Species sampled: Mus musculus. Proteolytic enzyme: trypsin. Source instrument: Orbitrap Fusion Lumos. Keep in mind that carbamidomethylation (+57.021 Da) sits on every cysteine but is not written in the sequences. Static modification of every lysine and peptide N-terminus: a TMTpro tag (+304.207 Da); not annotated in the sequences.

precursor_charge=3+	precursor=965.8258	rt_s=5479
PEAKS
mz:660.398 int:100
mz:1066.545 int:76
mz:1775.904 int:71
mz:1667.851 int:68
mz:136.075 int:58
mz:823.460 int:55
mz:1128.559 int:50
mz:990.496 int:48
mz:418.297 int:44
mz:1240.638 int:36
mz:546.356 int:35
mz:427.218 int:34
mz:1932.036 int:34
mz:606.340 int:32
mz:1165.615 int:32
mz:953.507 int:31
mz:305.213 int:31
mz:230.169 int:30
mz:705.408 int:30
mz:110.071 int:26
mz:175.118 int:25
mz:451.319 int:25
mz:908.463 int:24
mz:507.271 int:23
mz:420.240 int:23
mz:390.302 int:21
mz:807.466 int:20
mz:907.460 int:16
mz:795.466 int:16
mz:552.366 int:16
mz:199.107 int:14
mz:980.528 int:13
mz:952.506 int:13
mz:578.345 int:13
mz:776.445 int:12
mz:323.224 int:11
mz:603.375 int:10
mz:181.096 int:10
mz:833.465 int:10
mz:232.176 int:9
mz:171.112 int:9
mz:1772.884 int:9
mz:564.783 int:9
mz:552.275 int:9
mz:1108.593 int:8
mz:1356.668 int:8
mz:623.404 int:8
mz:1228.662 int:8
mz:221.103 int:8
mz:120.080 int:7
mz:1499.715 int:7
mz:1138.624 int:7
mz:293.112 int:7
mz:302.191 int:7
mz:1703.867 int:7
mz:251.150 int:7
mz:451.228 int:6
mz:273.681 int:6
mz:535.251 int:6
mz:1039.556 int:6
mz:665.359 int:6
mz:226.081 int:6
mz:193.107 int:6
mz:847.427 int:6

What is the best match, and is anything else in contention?
IQGGYENVPTIDIHM(+15.99)NQITFER [99%]

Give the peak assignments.
660.398: b4+ | 1066.545: b7+ | 136.075: Y immonium | 823.460: b5+ | 990.496: y8-CH4SO+ | 418.297: b1+ | 1240.638: y10-CH4SO+ | 546.356: b2+ | 427.218: PTID internal | 1165.615: b8+ | 305.213: whole tag | 110.071: H immonium | 175.118: y1+ | 390.302: a1+ | 907.460: y7+ | 795.466: a5+ | 952.506: b6+ | 603.375: b3+ | 552.275: y4+ | 120.080: F immonium | 451.228: y3+ | 535.251: y4-NH3+ | 665.359: y5+

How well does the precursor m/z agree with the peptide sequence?
-0.1 ppm, based on a calculated m/z of 965.8259.

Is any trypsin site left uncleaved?
None present.

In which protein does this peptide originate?
Procollagen-lysine,2-oxoglutarate 5-dioxygenase 1 (Plod1, Q9R0E2), residues 590 to 611; the same sequence is also encoded elsewhere (other genes: 1).

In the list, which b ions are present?
b1, b2, b3, b4, b5, b6, b7 and b8.